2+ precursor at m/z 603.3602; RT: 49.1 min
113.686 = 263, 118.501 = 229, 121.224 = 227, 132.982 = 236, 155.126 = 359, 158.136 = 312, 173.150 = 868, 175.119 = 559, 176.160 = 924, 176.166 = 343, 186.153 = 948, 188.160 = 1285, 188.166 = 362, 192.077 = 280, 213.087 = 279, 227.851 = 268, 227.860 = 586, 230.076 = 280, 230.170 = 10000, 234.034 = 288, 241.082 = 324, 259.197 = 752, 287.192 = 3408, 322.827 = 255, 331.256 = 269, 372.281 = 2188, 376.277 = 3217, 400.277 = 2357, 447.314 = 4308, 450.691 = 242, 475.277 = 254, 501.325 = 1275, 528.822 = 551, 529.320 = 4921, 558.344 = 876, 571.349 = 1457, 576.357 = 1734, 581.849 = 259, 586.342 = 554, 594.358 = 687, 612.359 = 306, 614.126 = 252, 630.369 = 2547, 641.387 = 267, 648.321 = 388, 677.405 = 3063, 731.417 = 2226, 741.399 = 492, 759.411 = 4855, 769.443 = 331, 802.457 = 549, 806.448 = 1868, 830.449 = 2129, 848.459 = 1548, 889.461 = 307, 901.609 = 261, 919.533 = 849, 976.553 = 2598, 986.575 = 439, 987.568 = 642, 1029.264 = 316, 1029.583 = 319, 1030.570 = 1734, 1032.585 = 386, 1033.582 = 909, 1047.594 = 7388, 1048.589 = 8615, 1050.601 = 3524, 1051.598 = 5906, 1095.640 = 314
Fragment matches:
y1 376.28
y2 447.31
y3 576.36
y4 677.41
y5 806.45
y6 919.53
b1 287.19
b2 400.28
b3 529.32
b4 630.37
b5 759.41
b6 830.45
y3-H2O 558.34
b4-H2O 612.36
b5-H2O 741.40
a1 259.20
a2 372.28
a3 501.33
a5 731.42
a6 802.46
p-H2O 2+ 594.36
cleaved tag 230.17
Putative peptide: (tmt)-GLETEAK(tmt) (99%)
Mods: a TMT 6/10/11-plex tag on the N-terminus and a TMT 6/10/11-plex tag on K7
Chemical formula: C47[13C]8H94N10[15N]2O17
Calculated mass: 1204.7069 Da
Precursor mass error: -0.9 ppm
Backbone bonds with an ion: 6 of 6
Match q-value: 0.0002
From protein: LD06441p (mRpS35, Q9VZX6)
Residues: 148-154
Organism: Drosophila melanogaster

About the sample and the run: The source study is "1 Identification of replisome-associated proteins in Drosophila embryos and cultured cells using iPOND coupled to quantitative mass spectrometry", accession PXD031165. In terms of species, the sample is from Drosophila melanogaster. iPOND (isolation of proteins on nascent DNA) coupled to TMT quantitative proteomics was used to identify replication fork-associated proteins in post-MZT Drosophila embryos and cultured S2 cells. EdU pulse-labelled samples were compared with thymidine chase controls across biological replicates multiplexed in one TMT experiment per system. Proteolytic enzyme: trypsin. Fragmentation: HCD.